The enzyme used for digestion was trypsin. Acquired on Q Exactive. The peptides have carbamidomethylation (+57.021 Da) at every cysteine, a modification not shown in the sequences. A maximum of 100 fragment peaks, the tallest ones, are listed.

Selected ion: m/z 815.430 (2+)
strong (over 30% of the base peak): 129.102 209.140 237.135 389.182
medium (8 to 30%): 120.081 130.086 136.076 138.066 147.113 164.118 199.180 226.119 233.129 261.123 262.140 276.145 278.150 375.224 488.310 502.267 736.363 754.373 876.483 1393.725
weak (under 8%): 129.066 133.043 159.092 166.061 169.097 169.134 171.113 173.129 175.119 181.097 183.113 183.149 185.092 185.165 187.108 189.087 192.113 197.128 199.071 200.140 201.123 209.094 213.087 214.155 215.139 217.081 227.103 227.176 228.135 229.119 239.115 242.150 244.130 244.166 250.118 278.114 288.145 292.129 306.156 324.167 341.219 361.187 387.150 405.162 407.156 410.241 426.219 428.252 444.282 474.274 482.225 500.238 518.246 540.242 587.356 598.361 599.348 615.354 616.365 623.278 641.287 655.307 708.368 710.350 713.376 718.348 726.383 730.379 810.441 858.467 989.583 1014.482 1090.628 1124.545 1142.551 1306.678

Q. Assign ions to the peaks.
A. 129.102 [y_1-H2O], 130.086 [y_1-NH3], 136.076 [imm(Y)], 147.113 [y_1], 169.097 [int. VS-H2O], 187.108 [int. VS], 189.087 [int. ST], 197.128 [int. TL-H2O], 199.071 [int. TD-H2O], 199.180 [int. IL-CO], 201.123 [int. LD-CO], 209.140 [a_2], 214.155 [int. QI-CO], 215.139 [int. TL], 217.081 [int. TD], 227.176 [int. IL], 229.119 [int. LD], 233.129 [int. PY-CO], 237.135 [b_2], 242.150 [int. QI], 244.130 [y_2-H2O], 261.123 [int. PY], 262.140 [y_2], 292.129 [int. YQ], 306.156 [b_3-H2O], 324.167 [b_3], 375.224 [y_3], 389.182 [int. PYQ], 405.162 [int. STDT], 426.219 [b_8 2+], 488.310 [y_4], 502.267 [int. LPYQ], 540.242 [b_5], 598.361 [y_5-H2O], 599.348 [y_5-NH3], 615.354 [int. PYQIL], 616.365 [y_5], 623.278 [b_6-H2O], 641.287 [b_6], 726.383 [a_7], 730.379 [int. PYQILD], 736.363 [b_7-H2O], 754.373 [b_7], 858.467 [y_7-H2O], 876.483 [y_7], 1014.482 [b_9], 1090.628 [y_9], 1124.545 [b_10-H2O], 1142.551 [b_10], 1306.678 [y_11], 1393.725 [y_12]

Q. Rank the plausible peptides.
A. HVSTDTLPYQILDK [0.99]

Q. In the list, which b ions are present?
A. b2, b3, b5, b6, b7, b8, b9 and b10.

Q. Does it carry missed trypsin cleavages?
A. It has none.

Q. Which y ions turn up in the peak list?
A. y1, y2, y3, y4, y5, y7, y9, y11 and y12.